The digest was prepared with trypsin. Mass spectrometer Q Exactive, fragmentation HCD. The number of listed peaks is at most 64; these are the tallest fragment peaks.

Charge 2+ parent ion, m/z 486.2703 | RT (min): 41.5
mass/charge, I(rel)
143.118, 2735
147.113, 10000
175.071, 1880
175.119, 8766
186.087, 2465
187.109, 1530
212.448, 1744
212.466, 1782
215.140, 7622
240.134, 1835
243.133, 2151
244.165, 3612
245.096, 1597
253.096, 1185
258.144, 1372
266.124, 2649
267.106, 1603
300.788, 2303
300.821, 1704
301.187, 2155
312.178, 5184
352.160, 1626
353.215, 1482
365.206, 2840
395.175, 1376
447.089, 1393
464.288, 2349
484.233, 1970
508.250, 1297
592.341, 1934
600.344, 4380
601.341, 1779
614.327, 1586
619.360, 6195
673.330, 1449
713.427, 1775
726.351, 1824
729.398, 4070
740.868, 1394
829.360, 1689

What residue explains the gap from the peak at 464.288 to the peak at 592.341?
The interval measures 128.053 and matches glutamine (Q), residue mass 128.059.

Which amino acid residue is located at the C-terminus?
K, lysine.

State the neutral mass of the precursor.
(m/z − 1.00728) × 2 = 970.526 Da.

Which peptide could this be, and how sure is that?
- LEHQFAVK: 98%

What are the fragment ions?
147.113: y1 | 464.288: y4 | 592.341: y5 | 729.398: y6 | 365.206: y6^2+ | 243.133: b2 | 508.250: b4 | 726.351: b6 | 215.140: a2